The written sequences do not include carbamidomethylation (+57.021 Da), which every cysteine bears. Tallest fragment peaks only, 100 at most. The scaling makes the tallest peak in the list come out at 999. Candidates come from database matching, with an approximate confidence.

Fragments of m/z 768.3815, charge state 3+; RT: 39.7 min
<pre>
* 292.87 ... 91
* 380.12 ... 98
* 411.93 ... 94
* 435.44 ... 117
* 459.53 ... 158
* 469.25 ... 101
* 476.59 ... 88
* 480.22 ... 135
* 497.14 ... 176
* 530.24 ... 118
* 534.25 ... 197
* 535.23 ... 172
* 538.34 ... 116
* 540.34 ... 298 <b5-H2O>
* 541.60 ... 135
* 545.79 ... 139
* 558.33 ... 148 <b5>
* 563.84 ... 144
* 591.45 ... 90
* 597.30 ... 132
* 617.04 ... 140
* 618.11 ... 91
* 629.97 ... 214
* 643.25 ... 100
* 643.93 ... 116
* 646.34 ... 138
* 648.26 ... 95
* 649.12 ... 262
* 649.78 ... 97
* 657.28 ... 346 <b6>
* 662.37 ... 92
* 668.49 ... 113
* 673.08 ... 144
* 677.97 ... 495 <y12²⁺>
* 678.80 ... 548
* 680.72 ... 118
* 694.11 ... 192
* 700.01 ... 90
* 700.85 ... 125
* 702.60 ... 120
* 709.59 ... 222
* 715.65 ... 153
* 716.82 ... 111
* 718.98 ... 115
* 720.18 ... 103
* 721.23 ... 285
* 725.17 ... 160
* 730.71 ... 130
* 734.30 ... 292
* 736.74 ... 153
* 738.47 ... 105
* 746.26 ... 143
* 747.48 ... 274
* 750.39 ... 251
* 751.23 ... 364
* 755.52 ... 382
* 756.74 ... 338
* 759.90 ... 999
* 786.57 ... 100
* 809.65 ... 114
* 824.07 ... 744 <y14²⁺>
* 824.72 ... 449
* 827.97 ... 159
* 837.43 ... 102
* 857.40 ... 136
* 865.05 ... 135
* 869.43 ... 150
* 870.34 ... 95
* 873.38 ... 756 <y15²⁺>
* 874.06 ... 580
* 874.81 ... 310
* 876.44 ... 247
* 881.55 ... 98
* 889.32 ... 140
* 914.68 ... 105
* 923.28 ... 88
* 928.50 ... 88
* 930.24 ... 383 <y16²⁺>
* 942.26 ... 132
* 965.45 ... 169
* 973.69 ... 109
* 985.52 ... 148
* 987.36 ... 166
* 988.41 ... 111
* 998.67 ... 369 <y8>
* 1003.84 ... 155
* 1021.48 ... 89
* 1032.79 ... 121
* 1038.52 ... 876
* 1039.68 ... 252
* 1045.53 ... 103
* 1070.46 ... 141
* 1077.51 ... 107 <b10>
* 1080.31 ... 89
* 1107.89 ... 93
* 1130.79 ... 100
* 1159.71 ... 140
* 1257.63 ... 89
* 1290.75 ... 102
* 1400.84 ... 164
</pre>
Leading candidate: VETDLVEYGAVEQHPKM(+15.99)EGR
Estimated confidence: 0.99
Formula: C98H155N27O35S
Precursor error: +14.2 ppm
Backbone bonds with an ion: 6 of 19
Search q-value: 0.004
Order not shown by the fragments: V1-D4, E7-Y8, G9-A10, V11-E12, Q13-R20

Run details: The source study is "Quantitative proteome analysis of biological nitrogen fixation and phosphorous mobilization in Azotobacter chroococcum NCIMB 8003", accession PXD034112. Experimental condition: organism: Azotobacter chroococcum; strain: NCIMB 8003; material: cells. Enzyme used for proteolysis: trypsin. The instrument was Orbitrap Fusion, and the fragmentation method was CID. Fragment m/z values are accurate only to about 0.5.